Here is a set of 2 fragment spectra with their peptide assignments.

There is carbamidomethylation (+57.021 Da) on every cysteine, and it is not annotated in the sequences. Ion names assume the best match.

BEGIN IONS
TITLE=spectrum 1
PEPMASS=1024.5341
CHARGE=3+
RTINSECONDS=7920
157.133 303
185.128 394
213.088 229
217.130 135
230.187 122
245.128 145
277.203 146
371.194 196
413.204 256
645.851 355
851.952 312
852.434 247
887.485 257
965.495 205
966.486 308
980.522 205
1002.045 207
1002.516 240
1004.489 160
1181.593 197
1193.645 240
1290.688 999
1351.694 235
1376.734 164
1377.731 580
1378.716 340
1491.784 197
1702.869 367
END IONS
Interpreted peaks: 1193.645 y10, 1290.688 y11, 645.851 y11 2+, 1377.731 y12, 1702.869 y15, 851.952 y15 2+, 185.128 b2, 371.194 b4, 980.522 b10, 1351.694 b14-H2O, 157.133 a2, 213.088 DP internal, 245.128 FP internal, 413.204 PDIS internal
ID: LAADPSVVNLGQGFPDISPPTYVKEELSK
How sure: strong, 90%
Runners-up: none

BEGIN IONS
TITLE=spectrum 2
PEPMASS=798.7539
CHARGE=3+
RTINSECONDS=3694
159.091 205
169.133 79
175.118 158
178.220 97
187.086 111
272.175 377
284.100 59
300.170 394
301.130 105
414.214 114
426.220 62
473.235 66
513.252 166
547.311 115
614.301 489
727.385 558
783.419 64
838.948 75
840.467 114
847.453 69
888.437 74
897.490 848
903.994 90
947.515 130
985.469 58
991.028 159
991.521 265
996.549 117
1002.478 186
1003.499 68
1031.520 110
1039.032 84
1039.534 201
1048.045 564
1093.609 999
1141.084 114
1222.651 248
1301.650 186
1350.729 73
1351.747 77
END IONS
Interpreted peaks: 175.118 y1, 426.220 y3, 513.252 y4, 614.301 y5, 727.385 y6, 840.467 y7, 897.490 y8, 996.549 y9, 1093.609 y10, 547.311 y10 2+, 1222.651 y11, 1350.729 y12, 783.419 y14 2+, 847.453 y15 2+, 903.994 y16 2+, 947.515 y17 2+, 991.028 y18 2+, 1048.045 y19 2+, 1141.084 y20 2+, 300.170 b2, 414.214 b3, 1301.650 b11, 838.948 y15-NH3 2+, 1039.032 y19-H2O 2+, 1039.534 y19-NH3 2+, 272.175 a2, 301.130 WN internal, 473.235 TNKE internal, 159.091 Imm-W, 991.521 y18 2+ isotope
ID: IWNSSLQTNKEPVGILTSNHR
How sure: very strong, 99%
Runners-up: none

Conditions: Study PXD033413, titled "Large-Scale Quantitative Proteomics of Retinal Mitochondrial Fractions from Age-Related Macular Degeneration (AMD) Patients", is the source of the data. The sample originates from Homo sapiens. RPE pellets freeze/thawed, differential centrifugation to organelle-enriched fraction; surfactant cocktail extraction, precipitation, on-pellet tryptic digestion; nano-LC (65 cm C18, 180 min) Orbitrap Fusion Lumos DDA, HCD, 240k MS1 (IonStar label-free). The sample: material: retinal pigment epithelium, organelle-enriched fraction; clinical group: no AMD (Minnesota Grading System stage 1). For digestion, trypsin was used. The measurements were made on Orbitrap Fusion Lumos.